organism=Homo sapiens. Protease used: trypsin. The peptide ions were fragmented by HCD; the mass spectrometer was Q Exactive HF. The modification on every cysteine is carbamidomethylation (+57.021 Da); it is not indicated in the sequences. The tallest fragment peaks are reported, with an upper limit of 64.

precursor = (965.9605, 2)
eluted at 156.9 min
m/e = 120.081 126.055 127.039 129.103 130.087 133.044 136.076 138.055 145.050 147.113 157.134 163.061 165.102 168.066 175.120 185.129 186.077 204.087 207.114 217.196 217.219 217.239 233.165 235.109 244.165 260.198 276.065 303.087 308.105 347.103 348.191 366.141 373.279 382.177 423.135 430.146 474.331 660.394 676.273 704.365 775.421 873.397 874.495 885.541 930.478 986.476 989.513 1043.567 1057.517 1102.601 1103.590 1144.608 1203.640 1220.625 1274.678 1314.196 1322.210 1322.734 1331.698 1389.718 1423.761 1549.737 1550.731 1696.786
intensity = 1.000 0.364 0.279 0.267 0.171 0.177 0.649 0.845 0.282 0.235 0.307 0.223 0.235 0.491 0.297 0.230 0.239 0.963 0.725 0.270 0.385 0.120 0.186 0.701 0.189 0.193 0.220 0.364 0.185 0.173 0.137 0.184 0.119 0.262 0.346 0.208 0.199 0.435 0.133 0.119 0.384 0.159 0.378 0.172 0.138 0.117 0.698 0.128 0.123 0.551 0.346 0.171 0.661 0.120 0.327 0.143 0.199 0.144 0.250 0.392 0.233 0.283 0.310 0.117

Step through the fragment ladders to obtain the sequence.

A precursor at m/z 965.9605 with charge 2+ means a neutral mass of 1929.906 Da.

The y ladder begins at 19.018 (water plus a proton) and is read from the C-terminus:
y1 147.113: +128.095 = K
y2 260.198: +113.085 = L/I
y3 373.279: +113.081 = L/I
y4 474.331: +101.052 = T
y? 660.394: +186.063 = perhaps W, or A + D, or E + G (order unknown)
y? 775.421: +115.027 = D
y? 874.495: +99.074 = V
y? 989.513: +115.018 = D
y? 1102.601: +113.088 = L/I
y? 1203.640: +101.039 = T
y? 1274.678: +71.038 = A
y? 1389.718: +115.040 = D
y? 1549.737: +160.019 = C(+57.02)
y? 1696.786: +147.049 = F
Remainder from the last y ion to MH+: 234.13 = perhaps H + P (order unknown)

b ladder, starting at 1.007 for a proton, read from the N-terminus:
b2 235.109: +234.102 = perhaps A + Y, or F + S, or H + P (order unknown)
b3 382.177: +147.068 = F

These steps get as far as <gap 234.102>FCDATLDVD<gap 186.063>TLLK, leaving the gaps open. L is written for L/I.

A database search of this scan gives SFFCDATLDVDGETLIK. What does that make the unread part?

The gap of 234.102 is SF, calculated 234.100.
The gap of 186.063 is GE, calculated 186.064.
The whole peptide comes to 1929.903 Da, against 1929.906 measured.

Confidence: confident, 99%
Fragment assignments: 120.081: immonium F, 207.114: a2, 235.109: b2, 989.513: y9, 1203.640: y11, 1102.601: y10, 660.394: y6, 1389.718: y13, 775.421: y7, 874.495: y8, 423.135: internal FCD, 1274.678: y12, 1550.731: y14 isotope, 1549.737: y14, 129.103: y1-H2O, 382.177: b3, 147.113: y1, 474.331: y4, 260.198: y2, 133.044: immonium C(cam), 347.103: internal CDA, 130.087: y1-NH3, 373.279: y3, 1696.786: y15